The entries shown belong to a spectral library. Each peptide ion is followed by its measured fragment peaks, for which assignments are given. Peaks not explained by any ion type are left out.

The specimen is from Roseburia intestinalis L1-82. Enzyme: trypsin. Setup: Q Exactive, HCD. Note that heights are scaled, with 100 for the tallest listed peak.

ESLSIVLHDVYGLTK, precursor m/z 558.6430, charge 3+
129.102 : 52 y1-18
130.086 : 23 y1-17
136.076 : 32 Y immonium
147.113 : 36 y1
185.165 : 39 internal IV-28
189.087 : 19 a2
199.071 : 34 b2-18
201.123 : 76 y4-17^2
213.160 : 21 internal IV
215.139 : 6 internal LT
217.082 : 16 b2
223.155 : 7 internal LH-28
230.150 : 12 y2-18
248.160 : 48 y2
251.150 : 20 internal LH
253.093 : 15 internal HD
300.192 : 33 internal SIV
312.155 : 16 b3-18
350.218 : 11 internal VLH
366.177 : 10 internal LHD
399.187 : 22 b4-18
413.275 : 7 internal LSIV
418.265 : 19 y4
465.246 : 11 internal VLHD
466.745 : 100 y8^2
523.288 : 45 y9^2
572.821 : 44 y10^2
581.328 : 23 y5
629.364 : 23 y11^2
663.874 : 8 y12-18^2
672.879 : 45 y12^2
680.397 : 17 y6
729.421 : 6 y13^2
795.423 : 58 y7
914.473 : 6 y8-18
932.484 : 55 y8
1045.567 : 37 y9
1144.636 : 13 y10
Probability correct: 0.99

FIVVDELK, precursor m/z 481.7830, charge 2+
72.081 : 30 V immonium
84.045 : 4 E-18 immonium
84.081 : 13 K-17 immonium
86.097 : 100 L/I immonium
88.040 : 2 D immonium
102.055 : 4 E immonium
120.081 : 96 F immonium
129.102 : 16 y1-18
130.086 : 6 y1-17
147.113 : 13 y1
171.149 : 7 internal VV-28
185.165 : 5 internal IV-28
199.144 : 5 internal VV
213.159 : 4 internal IV
215.103 : 3 internal VD
233.165 : 83 a2
242.186 : 3 y2-18
245.077 : 9 internal DE
260.197 : 15 y2
261.160 : 17 b2
314.170 : 6 internal VVD
344.145 : 7 internal VDE
358.161 : 5 internal DEL
371.228 : 4 y3-18
389.239 : 6 y3
443.214 : 10 internal VVDE
457.229 : 5 internal VDEL
504.266 : 9 y4
603.335 : 12 y5
702.402 : 35 y6
815.490 : 4 y7
Probability correct: 0.99

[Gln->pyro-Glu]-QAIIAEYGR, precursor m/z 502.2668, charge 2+
84.045 : 1 a1
86.097 : 100 L/I immonium
112.087 : 1 R-17 immonium
136.076 : 3 Y immonium
155.081 : 3 a2
157.133 : 3 internal AI-28
158.092 : 2 y1-17
175.119 : 5 y1
183.076 : 2 b2
185.128 : 3 internal AI
201.087 : 2 internal AE
215.114 : 3 y2-17
232.140 : 4 y2
268.165 : 5 a3
296.160 : 5 b3
378.177 : 3 y3-17
381.249 : 4 a4
395.203 : 12 y3
409.244 : 4 b4
506.235 : 1 y4-18
524.246 : 12 y4
595.283 : 37 y5
708.367 : 9 y6
Probability correct: 0.99